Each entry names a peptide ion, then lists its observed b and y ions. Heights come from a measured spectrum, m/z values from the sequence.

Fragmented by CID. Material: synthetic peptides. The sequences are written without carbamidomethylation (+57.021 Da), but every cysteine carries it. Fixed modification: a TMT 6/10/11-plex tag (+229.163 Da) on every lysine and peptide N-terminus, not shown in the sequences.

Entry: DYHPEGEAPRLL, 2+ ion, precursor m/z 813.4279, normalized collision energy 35
345.197 310 b(1)
491.272 20 y(9)++
498.340 100 y(4)
508.260 230 b(2)
529.243 30 b(7)++
559.801 20 y(10)++
564.762 20 b(8)++
569.377 380 y(5)
613.288 20 b(9)++
641.333 80 y(11)++
645.319 559 b(3)
691.339 180 b(10)++
698.420 120 y(6)
742.372 60 b(4)
747.881 420 b(11)++
755.441 440 y(7)
871.415 220 b(5)
884.484 40 y(8)
928.436 50 b(6)
981.536 999 y(9)
1057.479 260 b(7)
1118.595 170 y(10)
1128.516 150 b(8)
1281.659 280 y(11)

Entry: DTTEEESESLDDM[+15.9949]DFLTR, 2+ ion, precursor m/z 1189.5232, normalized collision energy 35
345.197 80 b(1)
389.251 30 y(3)
446.245 70 b(2)
536.319 919 y(4)
547.292 100 b(3)
614.779 10 y(10)++
651.346 70 y(5)
676.335 330 b(4)
787.338 30 y(13)++
798.381 350 y(6)
805.378 410 b(5)
851.859 30 y(14)++
913.408 440 y(7)
916.381 30 y(15)++
934.420 619 b(6)
966.904 10 y(16)++
1017.428 20 y(17)++
1021.452 180 b(7)
1028.435 120 y(8)
1141.519 110 y(9)
1150.495 519 b(8)
1228.551 230 y(10)
1237.527 190 b(9)
1350.611 140 b(10)
1357.594 50 y(11)
1444.626 190 y(12)
1465.638 999 b(11)
1573.669 110 y(13)
1580.665 889 b(12)
1702.711 80 y(14)
1727.700 30 b(13)
1831.754 30 y(15)
1842.727 250 b(14)
1932.802 30 y(16)
1989.796 20 b(15)

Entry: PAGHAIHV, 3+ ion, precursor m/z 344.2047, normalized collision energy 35
118.086 130 y(1)
128.076 20 y(2)++
255.145 150 y(2)
288.666 270 y(5)++
296.674 699 b(4)++
317.177 80 y(6)++
327.223 450 b(1)
332.192 519 b(5)++
368.229 100 y(3)
388.734 330 b(6)++
398.260 90 b(2)
439.266 470 y(4)
455.282 470 b(3)
457.264 999 b(7)++
592.340 30 b(4)
663.378 40 b(5)
776.462 110 b(6)

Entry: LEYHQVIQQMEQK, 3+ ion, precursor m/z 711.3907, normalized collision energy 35
317.192 10 y(3)++
343.254 30 b(1)
376.276 370 y(1)
382.712 20 y(4)++
386.713 50 b(4)++
446.742 20 y(5)++
450.742 809 b(5)++
472.297 90 b(2)
500.277 949 b(6)++
504.334 310 y(2)
510.771 20 y(6)++
556.819 549 b(7)++
567.313 40 y(7)++
616.847 60 y(8)++
620.848 370 b(8)++
633.377 470 y(3)
635.360 120 b(3)
680.876 100 y(9)++
684.877 999 b(9)++
749.406 30 y(10)++
750.398 370 b(10)++
764.417 400 y(4)
772.419 240 b(4)
814.919 500 b(11)++
830.938 100 y(11)++
878.948 240 b(12)++
892.476 270 y(5)
895.459 10 y(12)++
900.478 60 b(5)
999.546 140 b(6)
1020.535 250 y(6)
1112.630 140 b(7)
1133.619 130 y(7)
1232.687 30 y(8)
1240.689 50 b(8)

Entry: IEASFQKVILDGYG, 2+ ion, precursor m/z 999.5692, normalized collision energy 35
343.254 20 b(1)
472.297 30 b(2)
543.334 20 b(3)
611.356 10 y(9)++
630.366 20 b(4)
631.879 50 b(7)++
637.319 20 y(6)
681.413 180 b(8)++
736.388 10 y(7)
737.955 120 b(9)++
777.434 40 b(5)
794.497 240 b(10)++
828.446 70 y(13)++
852.011 999 b(11)++
880.522 130 b(12)++
905.493 40 b(6)
962.053 100 b(13)++
1093.646 20 y(8)
1221.704 10 y(9)
1262.751 20 b(7)
1361.819 40 b(8)
1368.772 20 y(10)
1455.804 30 y(11)
1474.903 20 b(9)
1526.842 30 y(12)
1655.884 30 y(13)

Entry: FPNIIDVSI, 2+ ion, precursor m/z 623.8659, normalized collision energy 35
219.134 348 y(2)
318.202 43 y(3)
377.239 87 b(1)
433.229 130 y(4)
546.313 130 y(5)
588.334 87 b(3)
701.418 304 b(4)
814.502 348 b(5)
929.529 869 b(6)
1028.598 999 b(7)

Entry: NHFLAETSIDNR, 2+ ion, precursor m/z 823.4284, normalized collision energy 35
289.162 719 y(2)
344.213 190 b(1)
404.189 40 y(3)
453.220 140 y(8)++
471.256 30 b(6)++
481.272 260 b(2)
583.296 40 y(10)++
604.305 40 y(5)
628.340 220 b(3)
651.826 20 y(11)++
679.351 20 b(10)++
705.353 390 y(6)
736.373 10 b(11)++
741.424 340 b(4)
812.462 180 b(5)
834.395 110 y(7)
905.432 330 y(8)
941.504 390 b(6)
1018.516 410 y(9)
1042.552 50 b(7)
1129.584 30 b(8)
1165.585 310 y(10)
1242.668 40 b(9)
1302.644 230 y(11)
1357.695 999 b(10)
1471.738 30 b(11)

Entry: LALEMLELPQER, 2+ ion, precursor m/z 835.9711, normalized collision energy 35
304.162 10 y(2)
343.254 270 b(1)
386.203 50 y(6)++
414.291 340 b(2)
432.220 10 y(3)
527.375 260 b(3)
529.273 390 y(4)
629.329 10 y(10)++
642.357 889 y(5)
656.418 549 b(4)
771.400 220 y(6)
787.459 420 b(5)
884.484 220 y(7)
900.543 350 b(6)
1015.524 460 y(8)
1029.585 999 b(7)
1142.669 509 b(8)
1144.567 360 y(9)
1257.651 290 y(10)
1328.688 440 y(11)
1367.781 10 b(10)
1496.823 70 b(11)

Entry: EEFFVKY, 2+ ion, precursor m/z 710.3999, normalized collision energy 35
359.213 130 b(1)
393.242 10 y(4)++
488.255 230 b(2)
531.297 20 y(6)++
539.339 230 y(2)
619.863 999 b(6)++
635.324 110 b(3)
638.407 110 y(3)
782.392 150 b(4)
785.476 140 y(4)
881.461 170 b(5)
932.544 240 y(5)
1061.587 140 y(6)

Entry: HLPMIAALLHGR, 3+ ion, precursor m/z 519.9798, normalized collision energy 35
175.119 30 y(1)
185.103 20 y(3)++
232.140 60 y(2)
241.645 20 y(4)++
289.187 130 b(3)++
298.187 40 y(5)++
333.706 50 y(6)++
354.707 240 b(4)++
367.229 30 b(1)
369.199 360 y(3)
411.249 370 b(5)++
425.767 60 y(8)++
446.767 519 b(6)++
480.313 180 b(2)
482.283 999 y(4)
491.287 30 y(9)++
538.828 140 b(8)++
539.813 80 y(10)++
595.367 270 y(5)
596.355 90 y(11)++
663.900 90 b(10)++
666.405 250 y(6)
692.410 30 b(11)++
708.406 150 b(4)
737.442 250 y(7)
821.490 40 b(5)
850.526 50 y(8)
892.528 30 b(6)
963.565 40 b(7)
1076.649 10 b(8)
1189.733 10 b(9)

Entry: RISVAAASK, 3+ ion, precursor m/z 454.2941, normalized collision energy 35
188.642 23 y(1)++
193.639 45 b(1)++
232.158 34 y(2)++
267.676 23 y(3)++
293.697 204 b(3)++
303.195 23 y(4)++
338.713 34 y(5)++
343.232 136 b(4)++
376.276 999 y(1)
378.750 659 b(5)++
386.271 102 b(1)
388.247 114 y(6)++
414.269 647 b(6)++
431.763 352 y(7)++
449.787 79 b(7)++
463.308 863 y(2)
488.305 34 y(8)++
493.303 250 b(8)++
499.355 34 b(2)
534.345 670 y(3)
586.387 125 b(3)
605.382 386 y(4)
676.419 148 y(5)
685.456 57 b(4)
756.493 102 b(5)
775.488 34 y(6)
827.530 102 b(6)
862.520 23 y(7)
898.567 45 b(7)
985.599 23 b(8)

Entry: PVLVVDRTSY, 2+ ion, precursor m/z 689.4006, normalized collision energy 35
370.161 10 y(3)
426.291 160 b(2)
504.824 260 b(7)++
526.262 589 y(4)
539.375 330 b(3)
598.864 40 b(9)++
638.444 999 b(4)
641.289 90 y(5)
737.512 210 b(5)
740.357 140 y(6)
839.426 190 y(7)
852.539 579 b(6)
952.510 210 y(8)
1008.640 20 b(7)
1051.578 60 y(9)

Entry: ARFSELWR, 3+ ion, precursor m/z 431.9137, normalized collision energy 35
175.119 270 y(1)
229.158 300 b(2)++
237.645 30 y(3)++
301.207 100 b(1)
302.166 80 y(4)++
345.682 50 y(5)++
346.208 110 b(4)++
361.198 370 y(2)
410.729 819 b(5)++
419.216 90 y(6)++
457.308 40 b(2)
467.271 480 b(6)++
474.282 609 y(3)
497.267 50 y(7)++
560.311 999 b(7)++
603.325 300 y(4)
604.377 140 b(3)
690.357 140 y(5)
691.409 70 b(4)
820.451 30 b(5)
837.425 130 y(6)
933.536 120 b(6)